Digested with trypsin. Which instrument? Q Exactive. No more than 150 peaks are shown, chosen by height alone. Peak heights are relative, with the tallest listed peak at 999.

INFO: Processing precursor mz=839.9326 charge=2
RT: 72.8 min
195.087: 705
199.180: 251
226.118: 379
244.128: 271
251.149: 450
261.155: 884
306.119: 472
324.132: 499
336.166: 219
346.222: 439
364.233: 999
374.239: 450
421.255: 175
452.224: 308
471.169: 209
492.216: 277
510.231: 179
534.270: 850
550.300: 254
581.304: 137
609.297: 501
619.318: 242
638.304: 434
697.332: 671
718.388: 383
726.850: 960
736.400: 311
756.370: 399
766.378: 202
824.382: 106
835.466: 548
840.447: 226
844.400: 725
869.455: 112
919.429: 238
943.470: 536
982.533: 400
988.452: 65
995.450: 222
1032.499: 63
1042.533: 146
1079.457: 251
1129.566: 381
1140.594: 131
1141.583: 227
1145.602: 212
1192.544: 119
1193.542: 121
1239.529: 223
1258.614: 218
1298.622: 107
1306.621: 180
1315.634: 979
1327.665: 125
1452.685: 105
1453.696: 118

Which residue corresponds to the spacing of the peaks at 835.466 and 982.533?
Observed 147.067, residue mass 147.068, matched to phenylalanine (F).

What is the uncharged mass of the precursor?
1677.851 Da, from (m/z − 1.00728) × 2.

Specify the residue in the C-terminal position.
K = lysine.

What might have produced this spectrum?
ILHGESVVFYC[Carbamidomethyl]LNK
Confidence in the match: very high, 99%

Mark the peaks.
261.155 is y2, 374.239 is y3, 534.270 is y4, 697.332 is y5, 844.400 is y6, 943.470 is y7, 1042.533 is y8, 1129.566 is y9, 1258.614 is y10, 1315.634 is y11, 1452.685 is y12, 726.850 is y12++, 364.233 is b3, 421.255 is b4, 550.300 is b5, 736.400 is b7, 835.466 is b8, 982.533 is b9, 1145.602 is b10, 244.128 is y2-NH3, 346.222 is b3-H2O, 619.318 is b6-H2O, 718.388 is b7-H2O, 199.180 is a2, 195.087 is internal-HG, 251.149 is internal-LH, 306.119 is internal-HGE-H2O, 324.132 is internal-HGE, 471.169 is internal-FYC[Carbamidomethyl], 1453.696 is y12 iso1

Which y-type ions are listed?
y2, y3, y4, y5, y6, y7, y8, y9, y10, y11 and y12.

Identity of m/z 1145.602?
At m/z 1145.602: b10, corresponding to the first 10 residues (ILHGESVVFY), charge 1+.

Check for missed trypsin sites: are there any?
None were missed.

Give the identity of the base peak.
It is b3 at m/z 364.233: the first 3 residues (ILH), charge 1+.